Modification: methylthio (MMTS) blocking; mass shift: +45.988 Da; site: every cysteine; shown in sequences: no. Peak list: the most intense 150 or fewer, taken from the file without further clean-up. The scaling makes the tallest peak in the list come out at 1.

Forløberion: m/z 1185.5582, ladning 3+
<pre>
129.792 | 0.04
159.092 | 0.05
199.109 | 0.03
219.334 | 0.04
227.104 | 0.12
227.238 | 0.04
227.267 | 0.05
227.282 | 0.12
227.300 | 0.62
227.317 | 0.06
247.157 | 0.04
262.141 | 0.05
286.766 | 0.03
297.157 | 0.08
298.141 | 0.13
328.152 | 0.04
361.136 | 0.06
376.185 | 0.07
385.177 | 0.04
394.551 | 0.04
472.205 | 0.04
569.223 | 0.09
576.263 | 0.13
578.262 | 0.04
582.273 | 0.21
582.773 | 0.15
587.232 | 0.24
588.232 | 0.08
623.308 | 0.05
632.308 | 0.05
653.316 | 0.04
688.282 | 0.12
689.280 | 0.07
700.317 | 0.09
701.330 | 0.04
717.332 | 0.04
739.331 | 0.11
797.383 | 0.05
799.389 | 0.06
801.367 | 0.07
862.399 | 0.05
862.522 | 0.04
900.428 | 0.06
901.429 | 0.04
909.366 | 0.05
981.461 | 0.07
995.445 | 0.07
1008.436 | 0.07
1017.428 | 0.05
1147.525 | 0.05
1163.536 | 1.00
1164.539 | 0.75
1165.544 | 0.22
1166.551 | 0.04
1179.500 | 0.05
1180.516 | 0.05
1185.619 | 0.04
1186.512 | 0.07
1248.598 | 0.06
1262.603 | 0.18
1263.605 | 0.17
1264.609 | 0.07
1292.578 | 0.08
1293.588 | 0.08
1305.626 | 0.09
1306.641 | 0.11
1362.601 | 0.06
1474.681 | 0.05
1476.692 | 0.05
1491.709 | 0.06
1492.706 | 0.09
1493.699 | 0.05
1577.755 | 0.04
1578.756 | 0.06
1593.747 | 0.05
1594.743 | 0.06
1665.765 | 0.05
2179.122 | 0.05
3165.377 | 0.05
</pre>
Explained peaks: 199.109 internal TP; 227.104 internal PE; 262.141 y2; 297.157 internal PAQ; 298.141 internal PEA; 328.152 internal TPE; 361.136 internal ASSD; 376.185 y3; 472.205 internal PEASS; 576.263 y5; 578.262 b5; 582.273 y10++; 582.773 y10++ isotope; 587.232 internal PEASSD; 588.232 internal PEASSD isotope; 739.331 y6; 909.366 b8; 981.461 y18++; 995.445 y8; 1008.436 b9; 1163.536 y10; 1164.539 y10 isotope; 1165.544 y10 2nd isotope; 1166.551 y32+++; 1179.500 b11; 1262.603 y11; 1263.605 y11 isotope; 1264.609 y11 2nd isotope; 1292.578 b12; 1293.588 b12 isotope; 1362.601 b13-NH3; 1474.681 b14-H2O; 1492.706 b14; 1493.699 b14 isotope; 1577.755 y14; 1578.756 y14 isotope; 1593.747 b15; 1594.743 b15 isotope
Shortlist:
- GPFEFSDEVGNISITPEASSDIVPAQQYEANDK, 90%
Monoisotopic mass: 3553.6373 Da
Share of listed intensity explained: 63%
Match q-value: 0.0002
Observed mass: 3553.653 Da
Residues the ladder does not order: P2-F5, S6-E8, G10-N11, S13-I14, P16-S19, S20-I22, P24-A25, E29-A30, D32-K33

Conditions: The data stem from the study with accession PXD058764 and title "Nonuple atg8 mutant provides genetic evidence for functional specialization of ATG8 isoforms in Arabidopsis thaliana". The sample was prepared from Arabidopsis thaliana. Peptides were produced with trypsin as the protease. These are HCD spectra acquired on Orbitrap Exploris 480.